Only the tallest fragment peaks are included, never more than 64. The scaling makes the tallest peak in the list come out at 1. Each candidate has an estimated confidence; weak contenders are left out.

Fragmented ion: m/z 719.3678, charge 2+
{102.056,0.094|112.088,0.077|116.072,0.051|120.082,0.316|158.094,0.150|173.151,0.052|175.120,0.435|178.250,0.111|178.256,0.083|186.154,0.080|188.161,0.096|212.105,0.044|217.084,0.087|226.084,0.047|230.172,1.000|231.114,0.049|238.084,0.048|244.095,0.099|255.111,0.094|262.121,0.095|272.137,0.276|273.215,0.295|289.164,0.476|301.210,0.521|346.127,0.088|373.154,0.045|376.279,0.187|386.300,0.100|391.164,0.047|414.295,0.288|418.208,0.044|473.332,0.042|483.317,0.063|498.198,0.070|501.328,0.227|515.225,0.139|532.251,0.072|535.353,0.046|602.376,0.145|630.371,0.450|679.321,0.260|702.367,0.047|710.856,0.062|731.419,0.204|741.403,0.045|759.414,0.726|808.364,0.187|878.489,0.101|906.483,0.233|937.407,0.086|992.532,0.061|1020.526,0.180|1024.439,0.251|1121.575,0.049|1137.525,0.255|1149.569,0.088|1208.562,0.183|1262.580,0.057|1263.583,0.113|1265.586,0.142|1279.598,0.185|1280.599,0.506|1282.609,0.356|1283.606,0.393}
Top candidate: [TMT6plex]-ALSEEFNENR (confidence 0.99)
Monoisotopic mass: 1436.7099 Da | Precursor mass error: +7.8 ppm | Cleavages seen: 9 of 9 | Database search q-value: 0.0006 | From protein: Lysine 2,3-aminomutase YodO family protein (Dhaf_1337, B8G275) | Cleavage: one end was not made by the enzyme | Residues whose order the peaks leave open: none
What each peak is:
mz,ion
102.06,E immonium
112.09,R-17 immonium
120.08,F immonium
158.09,y1-17
175.12,y1
217.08,int SE
226.08,int NE-18
230.17,tag ion
244.10,int NE
262.12,int FN
272.14,y2-17
273.22,a1
289.16,y2
301.21,b1
346.13,int SEE
373.15,int EFN-18
386.30,a2
391.16,int EFN
414.30,b2
418.21,y3
473.33,a3
483.32,b3-18
501.33,b3
515.23,y4-17
532.25,y4
602.38,a4
630.37,b4
679.32,y5
710.86,parent-17^2
731.42,a5
741.40,b5-18
759.41,b5
808.36,y6
878.49,a6
906.48,b6
937.41,y7
992.53,a7
1020.53,b7
1024.44,y8
1121.58,a8
1137.53,y9
1149.57,b8

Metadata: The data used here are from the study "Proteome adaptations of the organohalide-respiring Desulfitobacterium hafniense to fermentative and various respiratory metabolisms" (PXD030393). Derived from Desulfitobacterium hafniense DCB-2. Conditions of this sample: strain: DCB-2; material: cells; extract: OFF-Gel peptide fraction; fraction: 01. Digestion of the proteins employed trypsin. Acquisition details: instrument Orbitrap Fusion Lumos, fragmentation HCD.